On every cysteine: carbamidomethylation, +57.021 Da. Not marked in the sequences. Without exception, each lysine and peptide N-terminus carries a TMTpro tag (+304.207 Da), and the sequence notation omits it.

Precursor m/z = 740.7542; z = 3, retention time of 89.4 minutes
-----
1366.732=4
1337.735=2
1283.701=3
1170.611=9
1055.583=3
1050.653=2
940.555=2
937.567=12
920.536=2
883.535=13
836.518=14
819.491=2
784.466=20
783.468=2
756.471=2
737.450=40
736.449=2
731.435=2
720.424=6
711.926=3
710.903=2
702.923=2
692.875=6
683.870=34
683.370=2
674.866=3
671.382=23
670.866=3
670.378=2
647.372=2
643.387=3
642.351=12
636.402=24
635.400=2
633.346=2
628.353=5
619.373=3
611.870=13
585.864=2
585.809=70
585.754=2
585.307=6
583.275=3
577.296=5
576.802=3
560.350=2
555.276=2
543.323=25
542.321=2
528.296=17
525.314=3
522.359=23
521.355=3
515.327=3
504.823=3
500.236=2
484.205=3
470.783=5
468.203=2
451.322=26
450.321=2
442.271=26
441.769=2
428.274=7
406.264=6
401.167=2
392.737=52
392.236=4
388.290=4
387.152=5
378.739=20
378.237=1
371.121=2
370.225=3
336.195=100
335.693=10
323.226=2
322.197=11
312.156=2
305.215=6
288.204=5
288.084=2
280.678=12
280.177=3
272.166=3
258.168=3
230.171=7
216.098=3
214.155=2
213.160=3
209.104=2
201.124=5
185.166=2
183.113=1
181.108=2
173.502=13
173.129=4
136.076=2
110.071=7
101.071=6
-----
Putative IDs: unidentified
Neutral mass: 2219.241 Da

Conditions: Derived from Mus musculus. The study tests whether the microbial metabolite imidazole propionate (ImP) drives atherosclerosis through the imidazoline-1 receptor in myeloid cells. Mouse bone marrow-derived macrophages and embryonic fibroblasts were treated in vitro with or without ImP (10 µM), with or without the receptor antagonist AGN192403, for 3 h, then analysed by proteomics and phosphoproteomics. Digestion: trypsin. Fragmentation by HCD; spectra measured on Orbitrap Fusion.